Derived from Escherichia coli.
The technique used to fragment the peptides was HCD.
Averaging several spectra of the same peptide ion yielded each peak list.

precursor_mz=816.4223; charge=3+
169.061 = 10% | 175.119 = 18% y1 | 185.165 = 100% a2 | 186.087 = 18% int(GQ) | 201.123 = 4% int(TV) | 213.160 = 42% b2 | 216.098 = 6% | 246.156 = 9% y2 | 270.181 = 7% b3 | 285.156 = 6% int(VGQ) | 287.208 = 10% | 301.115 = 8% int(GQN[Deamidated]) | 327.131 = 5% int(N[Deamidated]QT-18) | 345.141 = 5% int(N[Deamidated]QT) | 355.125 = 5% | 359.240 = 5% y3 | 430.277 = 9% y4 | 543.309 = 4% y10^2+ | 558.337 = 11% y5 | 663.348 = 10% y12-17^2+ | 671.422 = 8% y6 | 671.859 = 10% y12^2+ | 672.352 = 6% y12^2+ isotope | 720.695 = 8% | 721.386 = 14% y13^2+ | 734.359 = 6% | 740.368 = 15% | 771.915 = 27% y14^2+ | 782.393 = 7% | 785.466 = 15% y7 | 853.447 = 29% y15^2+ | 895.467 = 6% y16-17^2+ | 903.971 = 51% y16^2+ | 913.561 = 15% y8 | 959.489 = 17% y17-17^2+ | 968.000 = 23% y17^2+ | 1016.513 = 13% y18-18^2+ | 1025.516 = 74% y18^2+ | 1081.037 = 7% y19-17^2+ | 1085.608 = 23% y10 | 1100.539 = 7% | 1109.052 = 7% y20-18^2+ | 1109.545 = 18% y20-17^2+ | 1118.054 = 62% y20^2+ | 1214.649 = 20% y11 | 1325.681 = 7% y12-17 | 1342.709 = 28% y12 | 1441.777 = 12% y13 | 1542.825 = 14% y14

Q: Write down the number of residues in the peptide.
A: 22 amino acid residues.

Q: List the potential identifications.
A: LVGQN[Deamidated]QTYTVQEGDKNLQAIAR
Certainty: 99%

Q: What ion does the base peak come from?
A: m/z 185.165: a2, the first 2 residues (LV), charge 1+, minus CO.

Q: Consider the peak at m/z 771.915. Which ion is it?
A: m/z 771.915 corresponds to y14^2+, i.e. the last 14 residues (TVQEGDKNLQAIAR), charge 2+.

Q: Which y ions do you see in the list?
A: y1, y2, y3, y4, y5, y6, y7, y8, y10, y11, y12, y13, y14, y15, y16, y17, y18 and y20.